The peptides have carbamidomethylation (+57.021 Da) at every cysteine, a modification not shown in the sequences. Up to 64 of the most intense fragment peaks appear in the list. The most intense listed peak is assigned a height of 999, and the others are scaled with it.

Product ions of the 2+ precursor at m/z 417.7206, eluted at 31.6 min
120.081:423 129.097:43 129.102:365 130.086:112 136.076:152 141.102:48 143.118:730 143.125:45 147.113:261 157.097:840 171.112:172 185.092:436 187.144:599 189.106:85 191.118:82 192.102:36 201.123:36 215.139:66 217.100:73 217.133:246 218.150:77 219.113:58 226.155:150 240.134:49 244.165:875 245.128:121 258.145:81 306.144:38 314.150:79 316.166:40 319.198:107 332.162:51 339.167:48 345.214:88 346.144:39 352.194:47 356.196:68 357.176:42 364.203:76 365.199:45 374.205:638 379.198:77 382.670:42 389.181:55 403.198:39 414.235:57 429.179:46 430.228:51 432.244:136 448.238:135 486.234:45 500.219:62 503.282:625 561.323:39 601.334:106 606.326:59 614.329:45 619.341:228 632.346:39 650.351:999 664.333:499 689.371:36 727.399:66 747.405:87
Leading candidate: SPFASTPK (0.99)
PTMs: none; Monoisotopic mass: 833.4283 Da; Precursor mass error: -2.0 ppm; Intensity explained: 62%; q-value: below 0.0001; Source protein: Talin-1 isoform X1 (LOC113499982, A0A7E5W6Y1); Position in protein: 3400-3407; Protein's organism: Trichoplusia ni; Neutral mass: 833.427 Da
Explained peaks:
| m/z | ion |
|---|---|
| 147.113 | y_1 |
| 244.165 | y_2 |
| 345.214 | y_3 |
| 432.244 | y_4 |
| 503.282 | y_5 |
| 650.351 | y_6 |
| 747.405 | y_7 |
| 374.205 | y_7²⁺ |
| 185.092 | b_2 |
| 332.162 | b_3 |
| 403.198 | b_4 |
| 129.102 | y_1-H2O |
| 130.086 | y_1-NH3 |
| 226.155 | y_2-H2O |
| 414.235 | y_4-H2O |
| 632.346 | y_6-H2O |
| 365.199 | y_7-H2O²⁺ |
| 314.150 | b_3-H2O |
| 157.097 | a_2 |
| 191.118 | FA-CO internal |
| 217.133 | PF-CO internal |
| 219.113 | FA internal |
| 245.128 | PF internal |
| 306.144 | FAS internal |
| 316.166 | PFA internal |
| 357.176 | ASTP internal |
| 120.081 | imm. F |

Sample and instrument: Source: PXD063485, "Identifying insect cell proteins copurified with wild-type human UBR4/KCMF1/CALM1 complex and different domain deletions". Organism of origin: Trichoplusia ni. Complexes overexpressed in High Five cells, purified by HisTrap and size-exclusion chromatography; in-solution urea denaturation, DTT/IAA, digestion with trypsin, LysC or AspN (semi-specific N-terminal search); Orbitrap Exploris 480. The sample: strain: High Five cells; material: purified recombinant human UBR4/KCMF1/CALM1 complex with copurified insect proteins; extract: HisTrap affinity and size-exclusion purification. Protease: trypsin. The mass spectrometer used was Orbitrap Exploris 480, with HCD as the fragmentation method.